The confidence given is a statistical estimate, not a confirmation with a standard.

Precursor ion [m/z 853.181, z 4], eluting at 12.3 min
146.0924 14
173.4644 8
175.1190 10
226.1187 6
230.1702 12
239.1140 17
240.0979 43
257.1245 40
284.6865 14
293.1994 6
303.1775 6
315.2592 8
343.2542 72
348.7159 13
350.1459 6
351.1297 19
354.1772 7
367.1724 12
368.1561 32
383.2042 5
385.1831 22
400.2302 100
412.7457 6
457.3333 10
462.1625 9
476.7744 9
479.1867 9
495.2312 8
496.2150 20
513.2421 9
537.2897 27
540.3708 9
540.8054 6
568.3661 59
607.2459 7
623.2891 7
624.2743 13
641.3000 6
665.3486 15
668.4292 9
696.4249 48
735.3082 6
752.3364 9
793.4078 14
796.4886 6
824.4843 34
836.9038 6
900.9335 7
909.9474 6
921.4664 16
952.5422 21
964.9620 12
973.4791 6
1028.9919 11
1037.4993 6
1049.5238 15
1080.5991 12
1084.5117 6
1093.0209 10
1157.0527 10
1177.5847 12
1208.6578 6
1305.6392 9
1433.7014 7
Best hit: [+229.1629]-LPQQQQQQQQQQQQQQQQQQQHPGAR (almost certain)
Modifications: a TMT 6/10/11-plex tag on the N-terminus
Theoretical neutral mass: 3408.6947 Da
Backbone bonds with an ion: 20 of 25
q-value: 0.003
Neutral mass: 3408.695 Da
Explained peaks: 400.23 is y(4)+; 343.25 is b(1)+; 568.37 is b(3)+; 696.42 is b(4)+; 257.12 is int QQ; 824.48 is b(5)+; 537.29 is y(5)+; 385.18 is int QQQ; 952.54 is b(6)+; 921.47 is y(8)+; 1049.52 is y(9)+; 665.35 is y(6)+; 793.41 is y(7)+; 1177.58 is y(10)+; 1080.60 is b(7)+; 230.17 is tag ion; 964.96 is y(16)-NH3++; 1028.99 is y(17)-NH3++; 175.12 is y(1)+; 1093.02 is y(18)-NH3++; 1157.05 is y(19)-NH3++; 1305.64 is y(11)+; 513.24 is int QQQQ; 668.43 is a(4)+; 540.37 is a(3)+; 315.26 is a(1)+; 1433.70 is y(12)+; 354.18 is int PQQ; 900.93 is y(15)-NH3++; 1208.66 is b(8)+; 796.49 is a(5)+; 303.18 is y(3)+; 836.90 is y(14)-NH3++; 226.12 is int PQ; 1037.50 is y(17)++; 973.48 is y(16)++; 383.20 is y(4)-NH3+

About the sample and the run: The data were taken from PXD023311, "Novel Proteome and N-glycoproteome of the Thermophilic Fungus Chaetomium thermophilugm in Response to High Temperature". In terms of species, the sample is from Thermochaetoides thermophila. Sample conditions: strain: CGMCC 3.17990; material: mycelium; medium: CCM medium; time: 3 days growth; temperature: 30, 50 and 55 °C mixed in one TMT set; fraction: 2. Proteins were subjected to digestion with trypsin. MS2 spectra: HCD, acquired on Q Exactive Plus.